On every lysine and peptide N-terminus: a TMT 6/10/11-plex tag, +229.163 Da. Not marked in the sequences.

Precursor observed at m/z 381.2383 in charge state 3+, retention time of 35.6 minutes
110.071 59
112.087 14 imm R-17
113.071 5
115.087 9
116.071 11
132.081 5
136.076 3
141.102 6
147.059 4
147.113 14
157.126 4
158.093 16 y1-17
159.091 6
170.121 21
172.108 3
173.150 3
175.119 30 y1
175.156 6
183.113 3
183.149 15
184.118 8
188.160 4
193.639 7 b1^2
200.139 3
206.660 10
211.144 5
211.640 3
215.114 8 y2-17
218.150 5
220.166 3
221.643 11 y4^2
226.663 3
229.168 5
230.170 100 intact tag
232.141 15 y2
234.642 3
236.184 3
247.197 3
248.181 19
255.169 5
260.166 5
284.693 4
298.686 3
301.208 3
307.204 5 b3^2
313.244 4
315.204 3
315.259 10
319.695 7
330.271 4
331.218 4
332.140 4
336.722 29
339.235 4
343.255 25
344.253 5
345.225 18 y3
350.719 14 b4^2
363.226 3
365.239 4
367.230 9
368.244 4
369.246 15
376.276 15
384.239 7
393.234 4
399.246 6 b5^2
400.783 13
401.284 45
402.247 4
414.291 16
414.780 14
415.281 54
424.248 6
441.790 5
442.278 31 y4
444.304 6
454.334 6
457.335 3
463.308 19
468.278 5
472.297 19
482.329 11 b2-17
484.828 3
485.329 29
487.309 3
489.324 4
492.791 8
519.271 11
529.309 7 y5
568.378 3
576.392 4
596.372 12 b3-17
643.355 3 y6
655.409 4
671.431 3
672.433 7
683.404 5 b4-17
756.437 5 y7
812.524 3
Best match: RLNSPIGR
Assignment confidence: 99%
PTMs: only the fixed ones; Molecular formula: C46[13C]4H89N16[15N]O13; Mass error: +0.0 ppm; Bond coverage: 7 of 7; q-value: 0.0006; Protein match: DNA-directed RNA polymerase II subunit RPB2 (POLR2B, P30876); Species: Homo sapiens; Observed mass: 1140.693 Da; Order not shown by the fragments: none

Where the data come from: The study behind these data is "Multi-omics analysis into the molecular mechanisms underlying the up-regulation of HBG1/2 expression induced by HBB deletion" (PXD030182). In terms of species, the sample is from Homo sapiens. Sample details: strain: HUDEP2; material: cells; mixed conditions: wild type and HBB knockout. enzyme=trypsin. Spectra from LTQ Orbitrap, fragmentation method HCD.